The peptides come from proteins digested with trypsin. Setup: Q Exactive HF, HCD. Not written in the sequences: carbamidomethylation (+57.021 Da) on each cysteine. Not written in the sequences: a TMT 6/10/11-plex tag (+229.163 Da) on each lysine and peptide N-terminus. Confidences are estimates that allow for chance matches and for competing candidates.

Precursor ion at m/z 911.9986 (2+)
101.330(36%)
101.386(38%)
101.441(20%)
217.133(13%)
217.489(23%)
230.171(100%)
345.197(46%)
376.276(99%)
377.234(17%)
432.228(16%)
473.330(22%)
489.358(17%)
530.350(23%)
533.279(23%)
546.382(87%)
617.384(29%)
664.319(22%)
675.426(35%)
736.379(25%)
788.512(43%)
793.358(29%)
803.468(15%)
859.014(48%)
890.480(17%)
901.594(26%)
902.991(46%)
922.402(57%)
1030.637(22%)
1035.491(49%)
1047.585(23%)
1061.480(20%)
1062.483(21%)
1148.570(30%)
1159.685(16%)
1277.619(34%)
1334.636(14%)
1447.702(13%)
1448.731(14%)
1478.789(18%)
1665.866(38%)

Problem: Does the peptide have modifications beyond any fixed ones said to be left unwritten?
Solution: Negative.

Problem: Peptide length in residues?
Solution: It contains 12 residues.

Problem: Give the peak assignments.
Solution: 376.276 (y1 +K); 489.358 (y2 +L); 546.382 (y3 +G); 675.426 (y4 +E); 788.512 (y5 +L); 901.594 (y6 +I); 1030.637 (y7 +E); 1159.685 (y8 +E); 1478.789 (y11 +STM); 345.197 (b1 +D); 432.228 (b2 +S); 533.279 (b3 +T); 664.319 (b4 +M); 793.358 (b5 +E); 922.402 (b6 +E); 1035.491 (b7 +I); 1148.570 (b8 +L); 1277.619 (b9 +E); 1334.636 (b10 +G); 1447.702 (b11 +L); 902.991 (prec-H2O^2+); 230.171 (tag ion)

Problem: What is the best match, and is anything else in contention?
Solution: DSTMEEILEGLK
Match confidence: firm, 99%

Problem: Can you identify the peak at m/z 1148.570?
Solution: m/z: 1148.570 | Ion: b8 | Description: the first 8 residues (DSTMEEIL), charge 1+

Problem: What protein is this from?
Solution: Serine protease inhibitor A3L (Serpina3l, P05544), residues 89 to 100; it is shared, with other genes numbering 1.